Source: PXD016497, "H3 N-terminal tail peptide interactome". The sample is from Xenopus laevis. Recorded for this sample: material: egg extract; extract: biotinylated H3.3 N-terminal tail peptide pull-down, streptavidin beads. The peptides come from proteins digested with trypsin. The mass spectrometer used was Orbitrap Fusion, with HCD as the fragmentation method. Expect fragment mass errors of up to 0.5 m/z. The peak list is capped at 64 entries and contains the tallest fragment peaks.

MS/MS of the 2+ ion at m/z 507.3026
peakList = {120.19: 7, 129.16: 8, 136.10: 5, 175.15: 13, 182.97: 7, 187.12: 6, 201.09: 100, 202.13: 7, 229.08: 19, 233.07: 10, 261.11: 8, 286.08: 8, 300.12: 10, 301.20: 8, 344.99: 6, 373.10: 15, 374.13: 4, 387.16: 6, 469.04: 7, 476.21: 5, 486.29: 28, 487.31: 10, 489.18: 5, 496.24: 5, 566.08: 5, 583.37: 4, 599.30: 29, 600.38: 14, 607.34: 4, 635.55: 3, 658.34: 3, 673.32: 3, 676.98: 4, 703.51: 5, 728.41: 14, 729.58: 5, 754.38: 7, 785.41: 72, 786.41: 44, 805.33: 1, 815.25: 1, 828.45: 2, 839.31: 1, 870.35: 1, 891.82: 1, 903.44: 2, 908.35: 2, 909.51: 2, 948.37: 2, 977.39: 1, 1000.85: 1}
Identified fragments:
y1 +R: 175.15
y3 +VV: 373.10
y4 +L: 486.29
y5 +I: 599.30
y5^2+: 300.12
y6 +E: 728.41
y7 +G: 785.41
b2 +DL: 229.08
b3 +G: 286.08
a2: 201.09
a4: 387.16
y3 M+1: 374.13
y4 M+1: 487.31
y5 M+1: 600.38
y6 M+1: 729.58
y7 M+1: 786.41
Candidates, best first:
1. DLGEILVVR, probability 99%
Molecular formula: C45H80N12O14
Precursor error: -1.0 ppm